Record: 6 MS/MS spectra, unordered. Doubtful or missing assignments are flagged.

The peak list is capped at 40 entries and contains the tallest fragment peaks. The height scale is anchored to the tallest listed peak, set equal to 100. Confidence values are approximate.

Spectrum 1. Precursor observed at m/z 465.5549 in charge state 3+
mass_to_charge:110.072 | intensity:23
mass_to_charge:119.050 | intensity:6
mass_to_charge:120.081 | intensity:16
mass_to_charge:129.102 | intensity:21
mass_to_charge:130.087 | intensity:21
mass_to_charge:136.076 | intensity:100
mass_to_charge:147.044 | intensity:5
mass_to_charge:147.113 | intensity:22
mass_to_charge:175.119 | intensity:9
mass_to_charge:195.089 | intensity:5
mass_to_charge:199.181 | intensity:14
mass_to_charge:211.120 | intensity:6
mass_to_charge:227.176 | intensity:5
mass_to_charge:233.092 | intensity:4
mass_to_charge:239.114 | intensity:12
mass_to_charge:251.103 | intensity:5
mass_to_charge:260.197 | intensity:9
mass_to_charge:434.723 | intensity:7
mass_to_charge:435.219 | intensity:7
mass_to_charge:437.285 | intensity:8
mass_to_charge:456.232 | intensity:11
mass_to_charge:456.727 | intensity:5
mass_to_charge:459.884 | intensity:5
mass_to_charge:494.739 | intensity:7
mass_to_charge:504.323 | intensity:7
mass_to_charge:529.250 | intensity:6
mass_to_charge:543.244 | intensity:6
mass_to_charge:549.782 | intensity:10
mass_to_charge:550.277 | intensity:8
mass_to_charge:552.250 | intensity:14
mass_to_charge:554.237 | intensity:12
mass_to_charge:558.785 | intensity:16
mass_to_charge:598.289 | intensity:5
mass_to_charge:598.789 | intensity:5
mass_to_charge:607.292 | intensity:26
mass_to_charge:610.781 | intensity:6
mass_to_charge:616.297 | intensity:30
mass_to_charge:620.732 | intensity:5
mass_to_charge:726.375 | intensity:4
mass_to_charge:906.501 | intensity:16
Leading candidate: YDAFLASESLIK plus a calcium ion in place of two protons (+37.947 Da), site not determined, probability 0.40; alternatively another sequence or form, probability 0.60
Peaks accounted for:
mass_to_charge:110.072 | intensity:23 | ion:?
mass_to_charge:119.050 | intensity:6 | ion:?
mass_to_charge:120.081 | intensity:16 | ion:imm. F
mass_to_charge:129.102 | intensity:21 | ion:y(1)-18
mass_to_charge:130.087 | intensity:21 | ion:y(1)-17
mass_to_charge:136.076 | intensity:100 | ion:imm. Y
mass_to_charge:147.044 | intensity:5 | ion:?
mass_to_charge:147.113 | intensity:22 | ion:y(1)
mass_to_charge:175.119 | intensity:9 | ion:?
mass_to_charge:195.089 | intensity:5 | ion:?
mass_to_charge:199.181 | intensity:14 | ion:internal LI-28
mass_to_charge:211.120 | intensity:6 | ion:?
mass_to_charge:227.176 | intensity:5 | ion:internal LI
mass_to_charge:233.092 | intensity:4 | ion:?
mass_to_charge:239.114 | intensity:12 | ion:?
mass_to_charge:251.103 | intensity:5 | ion:a(2)
mass_to_charge:260.197 | intensity:9 | ion:y(2)
mass_to_charge:434.723 | intensity:7 | ion:?
mass_to_charge:435.219 | intensity:7 | ion:?
mass_to_charge:437.285 | intensity:8 | ion:?
mass_to_charge:456.232 | intensity:11 | ion:?
mass_to_charge:456.727 | intensity:5 | ion:?
mass_to_charge:459.884 | intensity:5 | ion:precursor-17(3+)
mass_to_charge:494.739 | intensity:7 | ion:?
mass_to_charge:504.323 | intensity:7 | ion:?
mass_to_charge:529.250 | intensity:6 | ion:?
mass_to_charge:543.244 | intensity:6 | ion:?
mass_to_charge:549.782 | intensity:10 | ion:y(10)-18(2+)
mass_to_charge:550.277 | intensity:8 | ion:y(10)-17(2+)
mass_to_charge:552.250 | intensity:14 | ion:?
mass_to_charge:554.237 | intensity:12 | ion:?
mass_to_charge:558.785 | intensity:16 | ion:y(10)(2+)
mass_to_charge:598.289 | intensity:5 | ion:?
mass_to_charge:598.789 | intensity:5 | ion:?
mass_to_charge:607.292 | intensity:26 | ion:y(11)-18(2+)
mass_to_charge:610.781 | intensity:6 | ion:?
mass_to_charge:616.297 | intensity:30 | ion:y(11)(2+)
mass_to_charge:620.732 | intensity:5 | ion:?
mass_to_charge:726.375 | intensity:4 | ion:?
mass_to_charge:906.501 | intensity:16 | ion:?

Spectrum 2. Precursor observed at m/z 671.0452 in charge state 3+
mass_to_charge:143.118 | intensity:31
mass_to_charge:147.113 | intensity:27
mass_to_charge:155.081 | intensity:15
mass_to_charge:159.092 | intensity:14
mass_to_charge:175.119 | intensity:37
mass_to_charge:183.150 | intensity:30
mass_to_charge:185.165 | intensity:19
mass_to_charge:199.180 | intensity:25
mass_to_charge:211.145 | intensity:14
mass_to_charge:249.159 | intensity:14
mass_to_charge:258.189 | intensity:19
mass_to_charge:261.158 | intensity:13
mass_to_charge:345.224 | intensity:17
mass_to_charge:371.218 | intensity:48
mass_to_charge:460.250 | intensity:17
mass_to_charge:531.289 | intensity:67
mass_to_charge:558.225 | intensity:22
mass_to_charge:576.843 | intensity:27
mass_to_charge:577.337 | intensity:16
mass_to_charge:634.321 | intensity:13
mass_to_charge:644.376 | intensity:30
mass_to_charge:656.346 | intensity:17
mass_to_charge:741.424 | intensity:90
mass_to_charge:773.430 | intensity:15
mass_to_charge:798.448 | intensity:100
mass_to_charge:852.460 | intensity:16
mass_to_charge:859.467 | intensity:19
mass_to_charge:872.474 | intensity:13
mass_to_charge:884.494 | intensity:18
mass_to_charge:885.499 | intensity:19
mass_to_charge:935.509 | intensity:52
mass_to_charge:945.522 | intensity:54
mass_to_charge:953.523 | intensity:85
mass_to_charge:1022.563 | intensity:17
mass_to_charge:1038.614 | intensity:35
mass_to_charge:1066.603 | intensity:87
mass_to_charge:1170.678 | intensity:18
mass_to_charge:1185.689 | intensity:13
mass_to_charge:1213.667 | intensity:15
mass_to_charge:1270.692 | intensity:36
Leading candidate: [-18.0106]-EAGFLRPVTIFGPIADVAR, probability 0.55; alternatively another sequence or form, probability 0.45
Peaks accounted for:
mass_to_charge:143.118 | intensity:31 | ion:?
mass_to_charge:147.113 | intensity:27 | ion:?
mass_to_charge:155.081 | intensity:15 | ion:a(2)
mass_to_charge:159.092 | intensity:14 | ion:?
mass_to_charge:175.119 | intensity:37 | ion:y(1)
mass_to_charge:183.150 | intensity:30 | ion:internal PI-28
mass_to_charge:185.165 | intensity:19 | ion:?
mass_to_charge:199.180 | intensity:25 | ion:?
mass_to_charge:211.145 | intensity:14 | ion:internal PI
mass_to_charge:249.159 | intensity:14 | ion:?
mass_to_charge:258.189 | intensity:19 | ion:?
mass_to_charge:261.158 | intensity:13 | ion:internal FL
mass_to_charge:345.224 | intensity:17 | ion:y(3)
mass_to_charge:371.218 | intensity:48 | ion:y(7)(2+)
mass_to_charge:460.250 | intensity:17 | ion:y(4)
mass_to_charge:531.289 | intensity:67 | ion:y(5)
mass_to_charge:558.225 | intensity:22 | ion:?
mass_to_charge:576.843 | intensity:27 | ion:?
mass_to_charge:577.337 | intensity:16 | ion:?
mass_to_charge:634.321 | intensity:13 | ion:?
mass_to_charge:644.376 | intensity:30 | ion:y(6)
mass_to_charge:656.346 | intensity:17 | ion:b(6)
mass_to_charge:741.424 | intensity:90 | ion:y(7)
mass_to_charge:773.430 | intensity:15 | ion:?
mass_to_charge:798.448 | intensity:100 | ion:y(8)
mass_to_charge:852.460 | intensity:16 | ion:b(8)
mass_to_charge:859.467 | intensity:19 | ion:?
mass_to_charge:872.474 | intensity:13 | ion:?
mass_to_charge:884.494 | intensity:18 | ion:?
mass_to_charge:885.499 | intensity:19 | ion:?
mass_to_charge:935.509 | intensity:52 | ion:b(9)-18
mass_to_charge:945.522 | intensity:54 | ion:y(9)
mass_to_charge:953.523 | intensity:85 | ion:b(9)
mass_to_charge:1022.563 | intensity:17 | ion:?
mass_to_charge:1038.614 | intensity:35 | ion:a(10)
mass_to_charge:1066.603 | intensity:87 | ion:b(10)
mass_to_charge:1170.678 | intensity:18 | ion:?
mass_to_charge:1185.689 | intensity:13 | ion:?
mass_to_charge:1213.667 | intensity:15 | ion:b(11)
mass_to_charge:1270.692 | intensity:36 | ion:b(12)

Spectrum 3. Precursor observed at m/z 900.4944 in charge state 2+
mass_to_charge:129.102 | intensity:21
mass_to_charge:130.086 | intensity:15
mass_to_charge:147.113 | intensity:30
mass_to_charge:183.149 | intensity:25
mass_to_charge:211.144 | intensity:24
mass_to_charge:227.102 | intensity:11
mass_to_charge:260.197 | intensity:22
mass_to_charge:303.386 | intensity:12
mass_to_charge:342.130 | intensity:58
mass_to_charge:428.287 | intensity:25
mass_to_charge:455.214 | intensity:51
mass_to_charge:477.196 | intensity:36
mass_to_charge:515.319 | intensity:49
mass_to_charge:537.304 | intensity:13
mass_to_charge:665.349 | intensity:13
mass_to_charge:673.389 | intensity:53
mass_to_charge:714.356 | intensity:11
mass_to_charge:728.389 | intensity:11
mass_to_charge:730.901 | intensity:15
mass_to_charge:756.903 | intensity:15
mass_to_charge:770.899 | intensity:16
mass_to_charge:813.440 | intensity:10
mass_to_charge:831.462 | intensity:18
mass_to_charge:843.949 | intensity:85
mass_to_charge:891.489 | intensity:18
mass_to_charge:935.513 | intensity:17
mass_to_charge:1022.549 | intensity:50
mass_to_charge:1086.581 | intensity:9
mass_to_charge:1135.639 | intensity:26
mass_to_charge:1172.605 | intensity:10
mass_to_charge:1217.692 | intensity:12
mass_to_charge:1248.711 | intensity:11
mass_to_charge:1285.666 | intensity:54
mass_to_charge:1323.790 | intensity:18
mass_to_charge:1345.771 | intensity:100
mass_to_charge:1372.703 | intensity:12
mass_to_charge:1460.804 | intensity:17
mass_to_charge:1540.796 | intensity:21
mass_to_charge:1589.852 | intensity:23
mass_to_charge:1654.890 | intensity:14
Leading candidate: LPEDPLLSGLLDSPALK and a sodium ion in place of a proton (+21.982 Da), position not fixed by the fragments, probability 0.90
Protein's organism: Homo sapiens
Peaks accounted for:
mass_to_charge:129.102 | intensity:21 | ion:y(1)-18
mass_to_charge:130.086 | intensity:15 | ion:y(1)-17
mass_to_charge:147.113 | intensity:30 | ion:y(1)
mass_to_charge:183.149 | intensity:25 | ion:a(2)
mass_to_charge:211.144 | intensity:24 | ion:b(2)
mass_to_charge:227.102 | intensity:11 | ion:internal PE
mass_to_charge:260.197 | intensity:22 | ion:y(2)
mass_to_charge:303.386 | intensity:12 | ion:?
mass_to_charge:342.130 | intensity:58 | ion:internal PED
mass_to_charge:428.287 | intensity:25 | ion:y(4)
mass_to_charge:455.214 | intensity:51 | ion:b(4)
mass_to_charge:477.196 | intensity:36 | ion:?
mass_to_charge:515.319 | intensity:49 | ion:y(5)
mass_to_charge:537.304 | intensity:13 | ion:?
mass_to_charge:665.349 | intensity:13 | ion:b(6)
mass_to_charge:673.389 | intensity:53 | ion:y(13)(2+)
mass_to_charge:714.356 | intensity:11 | ion:?
mass_to_charge:728.389 | intensity:11 | ion:?
mass_to_charge:730.901 | intensity:15 | ion:y(14)(2+)
mass_to_charge:756.903 | intensity:15 | ion:?
mass_to_charge:770.899 | intensity:16 | ion:?
mass_to_charge:813.440 | intensity:10 | ion:?
mass_to_charge:831.462 | intensity:18 | ion:?
mass_to_charge:843.949 | intensity:85 | ion:y(16)(2+)
mass_to_charge:891.489 | intensity:18 | ion:precursor-18(2+)
mass_to_charge:935.513 | intensity:17 | ion:y(9)
mass_to_charge:1022.549 | intensity:50 | ion:y(10)
mass_to_charge:1086.581 | intensity:9 | ion:?
mass_to_charge:1135.639 | intensity:26 | ion:y(11)
mass_to_charge:1172.605 | intensity:10 | ion:?
mass_to_charge:1217.692 | intensity:12 | ion:?
mass_to_charge:1248.711 | intensity:11 | ion:y(12)
mass_to_charge:1285.666 | intensity:54 | ion:b(12)
mass_to_charge:1323.790 | intensity:18 | ion:?
mass_to_charge:1345.771 | intensity:100 | ion:y(13)
mass_to_charge:1372.703 | intensity:12 | ion:b(13)
mass_to_charge:1460.804 | intensity:17 | ion:y(14)
mass_to_charge:1540.796 | intensity:21 | ion:b(15)
mass_to_charge:1589.852 | intensity:23 | ion:y(15)
mass_to_charge:1654.890 | intensity:14 | ion:?

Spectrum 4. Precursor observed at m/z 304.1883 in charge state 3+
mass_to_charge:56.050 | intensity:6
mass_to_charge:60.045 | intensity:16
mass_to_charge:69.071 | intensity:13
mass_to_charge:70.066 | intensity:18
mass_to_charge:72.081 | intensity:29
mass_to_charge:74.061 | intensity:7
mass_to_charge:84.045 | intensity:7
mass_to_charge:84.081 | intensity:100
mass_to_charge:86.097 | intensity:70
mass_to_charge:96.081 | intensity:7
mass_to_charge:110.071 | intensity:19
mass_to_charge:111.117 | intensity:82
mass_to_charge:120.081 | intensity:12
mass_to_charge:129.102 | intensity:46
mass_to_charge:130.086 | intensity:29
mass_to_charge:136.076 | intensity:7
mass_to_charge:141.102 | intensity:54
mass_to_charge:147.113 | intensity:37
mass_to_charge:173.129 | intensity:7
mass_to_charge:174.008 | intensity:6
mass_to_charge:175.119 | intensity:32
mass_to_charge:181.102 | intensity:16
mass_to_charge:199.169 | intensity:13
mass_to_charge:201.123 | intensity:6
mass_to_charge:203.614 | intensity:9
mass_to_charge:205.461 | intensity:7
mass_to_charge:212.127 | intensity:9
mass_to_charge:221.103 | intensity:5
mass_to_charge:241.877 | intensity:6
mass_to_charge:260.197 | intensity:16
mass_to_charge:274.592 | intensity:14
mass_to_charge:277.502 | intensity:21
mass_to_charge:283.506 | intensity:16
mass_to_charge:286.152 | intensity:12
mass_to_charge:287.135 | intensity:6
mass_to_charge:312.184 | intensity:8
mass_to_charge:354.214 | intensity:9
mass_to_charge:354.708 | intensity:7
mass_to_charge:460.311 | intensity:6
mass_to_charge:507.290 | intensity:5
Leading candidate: GFVFSLIK, probability 0.25; alternatively another sequence or form, probability 0.75
Peaks accounted for:
mass_to_charge:56.050 | intensity:6 | ion:?
mass_to_charge:60.045 | intensity:16 | ion:imm. S
mass_to_charge:69.071 | intensity:13 | ion:?
mass_to_charge:70.066 | intensity:18 | ion:?
mass_to_charge:72.081 | intensity:29 | ion:imm. V
mass_to_charge:74.061 | intensity:7 | ion:y(1)(2+)
mass_to_charge:84.045 | intensity:7 | ion:?
mass_to_charge:84.081 | intensity:100 | ion:imm. K-17
mass_to_charge:86.097 | intensity:70 | ion:imm. L/I
mass_to_charge:96.081 | intensity:7 | ion:?
mass_to_charge:110.071 | intensity:19 | ion:?
mass_to_charge:111.117 | intensity:82 | ion:?
mass_to_charge:120.081 | intensity:12 | ion:imm. F
mass_to_charge:129.102 | intensity:46 | ion:y(1)-18
mass_to_charge:130.086 | intensity:29 | ion:y(1)-17
mass_to_charge:136.076 | intensity:7 | ion:?
mass_to_charge:141.102 | intensity:54 | ion:?
mass_to_charge:147.113 | intensity:37 | ion:y(1)
mass_to_charge:173.129 | intensity:7 | ion:?
mass_to_charge:174.008 | intensity:6 | ion:?
mass_to_charge:175.119 | intensity:32 | ion:?
mass_to_charge:181.102 | intensity:16 | ion:?
mass_to_charge:199.169 | intensity:13 | ion:?
mass_to_charge:201.123 | intensity:6 | ion:?
mass_to_charge:203.614 | intensity:9 | ion:?
mass_to_charge:205.461 | intensity:7 | ion:?
mass_to_charge:212.127 | intensity:9 | ion:?
mass_to_charge:221.103 | intensity:5 | ion:?
mass_to_charge:241.877 | intensity:6 | ion:?
mass_to_charge:260.197 | intensity:16 | ion:y(2)
mass_to_charge:274.592 | intensity:14 | ion:?
mass_to_charge:277.502 | intensity:21 | ion:?
mass_to_charge:283.506 | intensity:16 | ion:?
mass_to_charge:286.152 | intensity:12 | ion:b(3)-18
mass_to_charge:287.135 | intensity:6 | ion:?
mass_to_charge:312.184 | intensity:8 | ion:?
mass_to_charge:354.214 | intensity:9 | ion:?
mass_to_charge:354.708 | intensity:7 | ion:?
mass_to_charge:460.311 | intensity:6 | ion:y(4)
mass_to_charge:507.290 | intensity:5 | ion:?

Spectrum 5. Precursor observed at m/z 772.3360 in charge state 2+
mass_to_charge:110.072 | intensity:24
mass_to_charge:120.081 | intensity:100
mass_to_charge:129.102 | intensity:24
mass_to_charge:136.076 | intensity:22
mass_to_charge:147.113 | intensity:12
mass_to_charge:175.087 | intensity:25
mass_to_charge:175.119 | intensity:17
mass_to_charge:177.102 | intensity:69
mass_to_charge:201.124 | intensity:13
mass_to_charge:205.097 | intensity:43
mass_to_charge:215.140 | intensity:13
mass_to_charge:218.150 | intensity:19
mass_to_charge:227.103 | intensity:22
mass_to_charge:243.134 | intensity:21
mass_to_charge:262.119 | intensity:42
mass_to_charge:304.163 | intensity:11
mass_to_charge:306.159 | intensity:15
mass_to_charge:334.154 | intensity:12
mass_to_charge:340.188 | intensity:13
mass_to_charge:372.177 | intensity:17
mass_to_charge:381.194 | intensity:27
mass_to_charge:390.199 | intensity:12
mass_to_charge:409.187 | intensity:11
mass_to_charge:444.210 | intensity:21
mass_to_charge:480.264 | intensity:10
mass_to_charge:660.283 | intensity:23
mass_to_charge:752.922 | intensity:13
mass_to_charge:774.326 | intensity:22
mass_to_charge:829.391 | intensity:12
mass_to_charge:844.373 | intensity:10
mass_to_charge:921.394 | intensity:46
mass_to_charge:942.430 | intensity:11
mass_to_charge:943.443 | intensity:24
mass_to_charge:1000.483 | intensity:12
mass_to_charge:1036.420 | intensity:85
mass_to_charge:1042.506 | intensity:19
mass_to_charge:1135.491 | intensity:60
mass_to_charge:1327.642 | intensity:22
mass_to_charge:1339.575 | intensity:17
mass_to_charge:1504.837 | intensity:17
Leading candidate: GFGFVDFNSEED[-18.0106]AK, probability 0.50; alternatively GFGFVDFNSEE[-18.0106]DAK, probability 0.20; alternatively GFGFVDFNS[-18.0106]EEDAK, probability 0.05; alternatively GFGFVDFNSE[-18.0106]EDAK, probability 0.05
Protein's organism: Homo sapiens
Peaks accounted for under the best match:
mass_to_charge:110.072 | intensity:24 | ion:?
mass_to_charge:120.081 | intensity:100 | ion:imm. F
mass_to_charge:129.102 | intensity:24 | ion:y(1)-18
mass_to_charge:136.076 | intensity:22 | ion:?
mass_to_charge:147.113 | intensity:12 | ion:y(1)
mass_to_charge:175.087 | intensity:25 | ion:?
mass_to_charge:175.119 | intensity:17 | ion:?
mass_to_charge:177.102 | intensity:69 | ion:a(2)
mass_to_charge:201.124 | intensity:13 | ion:y(2)-17
mass_to_charge:205.097 | intensity:43 | ion:b(2)
mass_to_charge:215.140 | intensity:13 | ion:?
mass_to_charge:218.150 | intensity:19 | ion:y(2)
mass_to_charge:227.103 | intensity:22 | ion:?
mass_to_charge:243.134 | intensity:21 | ion:?
mass_to_charge:262.119 | intensity:42 | ion:b(3)
mass_to_charge:304.163 | intensity:11 | ion:?
mass_to_charge:306.159 | intensity:15 | ion:?
mass_to_charge:334.154 | intensity:12 | ion:?
mass_to_charge:340.188 | intensity:13 | ion:?
mass_to_charge:372.177 | intensity:17 | ion:?
mass_to_charge:381.194 | intensity:27 | ion:a(4)
mass_to_charge:390.199 | intensity:12 | ion:?
mass_to_charge:409.187 | intensity:11 | ion:b(4)
mass_to_charge:444.210 | intensity:21 | ion:y(4)
mass_to_charge:480.264 | intensity:10 | ion:?
mass_to_charge:660.283 | intensity:23 | ion:y(6)
mass_to_charge:752.922 | intensity:13 | ion:?
mass_to_charge:774.326 | intensity:22 | ion:y(7)
mass_to_charge:829.391 | intensity:12 | ion:?
mass_to_charge:844.373 | intensity:10 | ion:?
mass_to_charge:921.394 | intensity:46 | ion:y(8)
mass_to_charge:942.430 | intensity:11 | ion:?
mass_to_charge:943.443 | intensity:24 | ion:?
mass_to_charge:1000.483 | intensity:12 | ion:?
mass_to_charge:1036.420 | intensity:85 | ion:y(9)
mass_to_charge:1042.506 | intensity:19 | ion:?
mass_to_charge:1135.491 | intensity:60 | ion:y(10)
mass_to_charge:1327.642 | intensity:22 | ion:?
mass_to_charge:1339.575 | intensity:17 | ion:y(12)
mass_to_charge:1504.837 | intensity:17 | ion:?

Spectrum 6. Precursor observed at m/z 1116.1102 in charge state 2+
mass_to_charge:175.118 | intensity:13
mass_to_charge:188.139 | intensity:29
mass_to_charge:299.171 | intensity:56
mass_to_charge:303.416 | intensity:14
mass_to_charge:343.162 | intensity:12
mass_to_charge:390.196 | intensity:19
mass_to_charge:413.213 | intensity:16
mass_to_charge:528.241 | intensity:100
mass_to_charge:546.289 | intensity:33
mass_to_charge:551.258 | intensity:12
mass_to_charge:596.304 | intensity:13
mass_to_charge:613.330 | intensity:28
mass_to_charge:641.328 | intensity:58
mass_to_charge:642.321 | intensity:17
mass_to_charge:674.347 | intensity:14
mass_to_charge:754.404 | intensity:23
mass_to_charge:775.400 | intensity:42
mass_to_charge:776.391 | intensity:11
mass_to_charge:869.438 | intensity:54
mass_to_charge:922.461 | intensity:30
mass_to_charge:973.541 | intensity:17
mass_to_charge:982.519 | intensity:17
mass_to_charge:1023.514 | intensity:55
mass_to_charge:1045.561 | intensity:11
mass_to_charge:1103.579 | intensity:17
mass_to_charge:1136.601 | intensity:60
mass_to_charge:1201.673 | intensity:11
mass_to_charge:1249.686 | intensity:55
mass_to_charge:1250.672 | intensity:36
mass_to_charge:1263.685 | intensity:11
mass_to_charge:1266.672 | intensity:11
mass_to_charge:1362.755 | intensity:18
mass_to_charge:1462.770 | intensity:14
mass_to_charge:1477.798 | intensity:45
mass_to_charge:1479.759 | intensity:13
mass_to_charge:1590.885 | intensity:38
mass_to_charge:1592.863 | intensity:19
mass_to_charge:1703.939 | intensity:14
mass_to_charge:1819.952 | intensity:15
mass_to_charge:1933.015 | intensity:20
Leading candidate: [+57.0215]-IQNDIIDILLTFTQGVNEK, probability 0.70; alternatively another sequence or form, probability 0.30
Peaks accounted for:
mass_to_charge:175.118 | intensity:13 | ion:?
mass_to_charge:188.139 | intensity:29 | ion:?
mass_to_charge:299.171 | intensity:56 | ion:b(2)
mass_to_charge:303.416 | intensity:14 | ion:?
mass_to_charge:343.162 | intensity:12 | ion:internal NDI
mass_to_charge:390.196 | intensity:19 | ion:y(3)
mass_to_charge:413.213 | intensity:16 | ion:b(3)
mass_to_charge:528.241 | intensity:100 | ion:b(4)
mass_to_charge:546.289 | intensity:33 | ion:y(5)
mass_to_charge:551.258 | intensity:12 | ion:?
mass_to_charge:596.304 | intensity:13 | ion:?
mass_to_charge:613.330 | intensity:28 | ion:a(5)
mass_to_charge:641.328 | intensity:58 | ion:b(5)
mass_to_charge:642.321 | intensity:17 | ion:?
mass_to_charge:674.347 | intensity:14 | ion:y(6)
mass_to_charge:754.404 | intensity:23 | ion:b(6)
mass_to_charge:775.400 | intensity:42 | ion:y(7)
mass_to_charge:776.391 | intensity:11 | ion:?
mass_to_charge:869.438 | intensity:54 | ion:b(7)
mass_to_charge:922.461 | intensity:30 | ion:y(8)
mass_to_charge:973.541 | intensity:17 | ion:?
mass_to_charge:982.519 | intensity:17 | ion:b(8)
mass_to_charge:1023.514 | intensity:55 | ion:y(9)
mass_to_charge:1045.561 | intensity:11 | ion:?
mass_to_charge:1103.579 | intensity:17 | ion:?
mass_to_charge:1136.601 | intensity:60 | ion:y(10)
mass_to_charge:1201.673 | intensity:11 | ion:?
mass_to_charge:1249.686 | intensity:55 | ion:y(11)
mass_to_charge:1250.672 | intensity:36 | ion:?
mass_to_charge:1263.685 | intensity:11 | ion:?
mass_to_charge:1266.672 | intensity:11 | ion:?
mass_to_charge:1362.755 | intensity:18 | ion:y(12)
mass_to_charge:1462.770 | intensity:14 | ion:?
mass_to_charge:1477.798 | intensity:45 | ion:y(13)
mass_to_charge:1479.759 | intensity:13 | ion:?
mass_to_charge:1590.885 | intensity:38 | ion:y(14)
mass_to_charge:1592.863 | intensity:19 | ion:?
mass_to_charge:1703.939 | intensity:14 | ion:y(15)
mass_to_charge:1819.952 | intensity:15 | ion:?
mass_to_charge:1933.015 | intensity:20 | ion:y(17)

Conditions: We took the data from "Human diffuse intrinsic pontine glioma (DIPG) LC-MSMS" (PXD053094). Species: Homo sapiens. The study examines how H3.3K27M oncohistones drive CREB5/ID1 expression to sustain stem-like states in diffuse intrinsic pontine glioma cells, and how CREB5 cooperates with BRG1. Flag-tag immunoprecipitation coupled with mass spectrometry was used to identify interaction partners of a Flag-tagged bait, compared with an empty-vector control. Sample conditions: material: anti-Flag immunoprecipitate from whole-cell lysate; extract: Flag affinity pull-down, SDS-PAGE gel bands. The digestion used trypsin. These are HCD spectra acquired on Q Exactive HF.